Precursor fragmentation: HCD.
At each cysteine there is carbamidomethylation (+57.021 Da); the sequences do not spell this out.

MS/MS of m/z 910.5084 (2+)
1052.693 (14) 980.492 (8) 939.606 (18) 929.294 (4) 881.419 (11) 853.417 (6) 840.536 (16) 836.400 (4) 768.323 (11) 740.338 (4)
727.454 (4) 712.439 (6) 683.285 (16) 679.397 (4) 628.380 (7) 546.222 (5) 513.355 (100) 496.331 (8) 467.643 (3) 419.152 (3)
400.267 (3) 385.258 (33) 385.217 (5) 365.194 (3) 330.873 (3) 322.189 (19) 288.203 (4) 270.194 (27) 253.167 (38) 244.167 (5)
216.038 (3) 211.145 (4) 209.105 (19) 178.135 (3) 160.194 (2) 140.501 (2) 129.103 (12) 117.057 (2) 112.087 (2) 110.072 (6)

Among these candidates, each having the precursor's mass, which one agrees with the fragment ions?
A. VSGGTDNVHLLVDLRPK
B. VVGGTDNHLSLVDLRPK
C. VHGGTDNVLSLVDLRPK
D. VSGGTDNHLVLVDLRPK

Final answer: D, VSGGTDNHLVLVDLRPK. b and y ions matched to peaks: 7 for A, 7 for B, 7 for C and 11 for D.

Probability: 99%
Annotation:
immonium H: 110.07
immonium R-NH3: 112.09
y(1)-H2O: 129.10
y(2): 244.17
LR internal: 270.19
NHL internal: 365.19
y(3): 400.27
y(4)-NH3: 496.33
y(4): 513.36
y(5): 628.38
y(6): 727.45
a(8): 740.34
b(8): 768.32
y(7): 840.54
a(9): 853.42
b(9): 881.42
y(8): 939.61
b(10): 980.49
y(9): 1052.69